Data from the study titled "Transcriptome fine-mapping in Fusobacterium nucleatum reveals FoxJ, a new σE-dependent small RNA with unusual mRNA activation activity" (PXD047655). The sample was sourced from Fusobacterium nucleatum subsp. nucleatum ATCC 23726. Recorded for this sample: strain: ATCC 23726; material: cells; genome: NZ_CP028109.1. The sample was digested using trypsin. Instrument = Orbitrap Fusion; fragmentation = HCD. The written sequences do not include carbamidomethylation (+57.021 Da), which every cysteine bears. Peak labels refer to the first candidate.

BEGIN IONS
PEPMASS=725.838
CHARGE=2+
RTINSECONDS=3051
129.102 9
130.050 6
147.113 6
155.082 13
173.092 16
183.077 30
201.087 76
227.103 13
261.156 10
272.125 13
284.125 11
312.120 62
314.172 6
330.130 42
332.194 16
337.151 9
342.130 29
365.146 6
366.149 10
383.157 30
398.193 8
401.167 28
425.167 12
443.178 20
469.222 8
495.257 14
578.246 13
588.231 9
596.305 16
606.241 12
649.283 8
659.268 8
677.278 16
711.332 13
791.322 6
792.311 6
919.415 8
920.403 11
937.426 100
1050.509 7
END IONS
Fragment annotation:
  129.102 y1-H2O
  147.113 y1
  173.092 a2
  183.077 b2-H2O
  201.087 b2
  227.103 internal PE
  261.156 y2
  272.125 internal AEA
  312.120 b3-H2O
  314.172 internal EAI
  330.130 b3
  332.194 y3
  342.130 internal PED
  383.157 b4-H2O
  401.167 b4
  443.178 internal PEDT
  469.222 y8 2+
  495.257 y4
  596.305 y5
  606.241 internal PEDTY
  677.278 internal PEDTYA
  711.332 y6
  919.415 y8-H2O
  920.403 y8-NH3
  937.426 y8
  1050.509 y9
Sequences that fit: {"EAEAIPEDTYANK": "99%"}
Backbone bonds with an ion: 10 of 12
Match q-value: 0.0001
Protein match: Lipoprotein (HMPREF0397_1348, D5RDR3)
Location: 70-82
Precursor neutral mass: 1449.661 Da
Order taken from the database: E1-A2, P6-E7